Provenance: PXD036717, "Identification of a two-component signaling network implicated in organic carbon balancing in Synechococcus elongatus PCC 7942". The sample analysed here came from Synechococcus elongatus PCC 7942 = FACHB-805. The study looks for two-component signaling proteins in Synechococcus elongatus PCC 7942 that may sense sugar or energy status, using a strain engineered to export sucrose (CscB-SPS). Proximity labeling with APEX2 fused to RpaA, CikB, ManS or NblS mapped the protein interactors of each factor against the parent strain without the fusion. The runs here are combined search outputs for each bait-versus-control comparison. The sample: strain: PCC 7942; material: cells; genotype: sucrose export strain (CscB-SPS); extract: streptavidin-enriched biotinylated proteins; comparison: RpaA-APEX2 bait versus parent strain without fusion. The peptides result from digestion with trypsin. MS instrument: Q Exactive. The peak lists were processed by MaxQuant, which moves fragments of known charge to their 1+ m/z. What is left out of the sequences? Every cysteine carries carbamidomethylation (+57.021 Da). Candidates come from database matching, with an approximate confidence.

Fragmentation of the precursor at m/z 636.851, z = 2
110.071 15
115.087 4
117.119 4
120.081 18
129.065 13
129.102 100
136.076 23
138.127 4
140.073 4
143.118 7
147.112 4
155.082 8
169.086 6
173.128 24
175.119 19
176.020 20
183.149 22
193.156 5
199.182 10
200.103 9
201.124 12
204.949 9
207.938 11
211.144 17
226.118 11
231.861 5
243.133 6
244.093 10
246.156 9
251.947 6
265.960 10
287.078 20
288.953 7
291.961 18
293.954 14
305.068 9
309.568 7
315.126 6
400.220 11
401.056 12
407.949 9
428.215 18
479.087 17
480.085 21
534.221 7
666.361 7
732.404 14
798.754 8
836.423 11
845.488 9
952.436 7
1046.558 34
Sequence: AGADLILTYHAK (very strong, 99%)
PTMs: none | Elemental formula: C58H93N15O17 | Protein match: Delta-aminolevulinic acid dehydratase (hemB, P43087) | Position in protein: 308-319
Marked peaks: 129.10 is y1-H2O, 136.08 is Imm-Y, 428.22 is b5, 110.07 is Imm-H, 732.40 is y6, 129.07 is b2, 201.12 is y2-NH3, 400.22 is a5, 200.10 is b3, 845.49 is y7, 315.13 is b4, 147.11 is y1